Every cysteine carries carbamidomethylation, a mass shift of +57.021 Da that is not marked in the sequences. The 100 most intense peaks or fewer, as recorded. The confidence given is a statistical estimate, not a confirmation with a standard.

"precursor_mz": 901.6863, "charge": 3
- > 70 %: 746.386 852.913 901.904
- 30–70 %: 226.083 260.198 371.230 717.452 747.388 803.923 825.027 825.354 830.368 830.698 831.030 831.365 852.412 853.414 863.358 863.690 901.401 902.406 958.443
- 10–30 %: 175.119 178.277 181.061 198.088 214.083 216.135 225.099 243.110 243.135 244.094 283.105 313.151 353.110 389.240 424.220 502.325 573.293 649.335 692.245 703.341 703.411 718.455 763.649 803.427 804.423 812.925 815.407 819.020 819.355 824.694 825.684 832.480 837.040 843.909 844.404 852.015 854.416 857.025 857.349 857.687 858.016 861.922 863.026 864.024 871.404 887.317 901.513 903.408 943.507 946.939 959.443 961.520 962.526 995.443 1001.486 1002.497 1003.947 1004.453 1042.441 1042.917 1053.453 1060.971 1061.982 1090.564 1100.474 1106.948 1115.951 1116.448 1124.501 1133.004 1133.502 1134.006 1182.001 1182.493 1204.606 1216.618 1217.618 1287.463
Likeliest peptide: QNGSNDS[Phospho]DRYS[Phospho]DNEEDSKIELK (prob. 0.90); alternatively QNGSNDS[Phospho]DRY[Phospho]SDNEEDSKIELK (prob. 0.10)
Modifications: phosphorylation on S7 and phosphorylation on S11
Chemical formula: C101H161N31O52P2
Calculated mass: 2702.0382 Da
Precursor mass error: -0.4 ppm
Matched intensity: 19%
Cleavages seen: 9 of 21
Precursor neutral mass: 2702.037 Da
Peak annotations under the best match:
mz,ion
225.099,b(2)-H2O
226.083,b(2)-NH3
243.110,b(2)
260.198,y(2)
283.105,b(3)-NH3
371.230,y(3)-H2O
389.240,y(3)
502.325,y(4)
717.452,y(6)
718.455,y(6) iso1
832.480,y(7)
943.507,y(8)-H2O
961.520,y(8)
962.526,y(8) iso1
1090.564,y(9)
1182.001,y(20)-H3PO4++
1182.493,y(20)-H3PO4++ iso1
1204.606,y(10)

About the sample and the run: Species in the dataset: Saccharomyces cerevisiae and Homo sapiens. Experimental condition: extract: phosphopeptides (Fe(III)-IMAC enrichment). The mass spectrometer used for acquisition was Orbitrap Fusion Lumos.